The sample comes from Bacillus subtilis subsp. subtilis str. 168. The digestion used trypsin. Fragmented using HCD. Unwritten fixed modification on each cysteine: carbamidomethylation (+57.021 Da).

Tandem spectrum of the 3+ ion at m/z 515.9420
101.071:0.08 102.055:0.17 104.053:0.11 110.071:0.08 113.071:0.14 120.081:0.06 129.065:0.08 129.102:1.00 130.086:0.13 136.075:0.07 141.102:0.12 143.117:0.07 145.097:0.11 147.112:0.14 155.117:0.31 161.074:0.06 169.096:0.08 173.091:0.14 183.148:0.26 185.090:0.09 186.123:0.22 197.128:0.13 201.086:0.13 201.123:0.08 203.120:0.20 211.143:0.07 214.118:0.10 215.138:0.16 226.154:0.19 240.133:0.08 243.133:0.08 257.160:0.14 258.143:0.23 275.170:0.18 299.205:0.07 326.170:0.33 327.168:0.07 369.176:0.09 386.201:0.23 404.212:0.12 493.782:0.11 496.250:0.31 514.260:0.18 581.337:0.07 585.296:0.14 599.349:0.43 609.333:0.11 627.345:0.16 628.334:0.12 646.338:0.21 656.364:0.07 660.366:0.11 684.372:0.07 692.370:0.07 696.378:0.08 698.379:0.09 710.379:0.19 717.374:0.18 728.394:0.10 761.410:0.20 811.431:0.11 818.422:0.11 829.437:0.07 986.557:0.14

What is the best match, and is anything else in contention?
EIRDLTTAEIEQK, confident, 99%

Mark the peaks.
y1-H2O 129.102; a5 599.349; b4-H2O 496.250; y3-H2O 386.201; y2-NH3 258.143; y5 646.338; b6-H2O 710.379; b4 514.260; y2 275.170; y6 717.374; a1 102.055; b5 627.345; a2 215.138; y2-H2O 257.160; y1 147.112; y1-NH3 130.086; y3 404.212; b5-H2O 609.333; b7-H2O 811.431; y7 818.422; b6 728.394; imm(Q) 101.071; b2 243.133; b7 829.437

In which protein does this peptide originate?
Large ribosomal subunit protein uL29 (rpmC, P12873), residues 5 to 17.